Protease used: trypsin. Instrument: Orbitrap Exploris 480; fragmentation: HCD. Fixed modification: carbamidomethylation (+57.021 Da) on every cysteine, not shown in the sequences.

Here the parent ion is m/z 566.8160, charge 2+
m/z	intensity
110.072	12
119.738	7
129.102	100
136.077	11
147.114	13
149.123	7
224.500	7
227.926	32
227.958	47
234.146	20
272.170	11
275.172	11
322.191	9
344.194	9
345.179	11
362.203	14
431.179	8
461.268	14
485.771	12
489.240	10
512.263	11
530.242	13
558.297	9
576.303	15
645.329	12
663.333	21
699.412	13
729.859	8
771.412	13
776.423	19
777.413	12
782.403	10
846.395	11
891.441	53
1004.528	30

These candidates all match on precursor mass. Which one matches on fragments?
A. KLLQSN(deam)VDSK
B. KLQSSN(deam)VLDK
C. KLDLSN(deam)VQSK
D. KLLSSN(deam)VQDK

C (KLDLSN(deam)VQSK). Totals of matched b and y ions: 4 for A, 3 for B, 10 for C and 3 for D.

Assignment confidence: very likely
Assignments: y1-H2O 129.102; y8 891.441; y9 1004.528; y6 663.333; y2 234.146; y7 776.423; y5 576.303; y4 461.268; y3 362.203; y1 147.114; b7 771.412; y6-H2O 645.329; y3-NH3 345.179; y3-H2O 344.194; p-NH3++ 558.297; int DLSN(deam) 431.179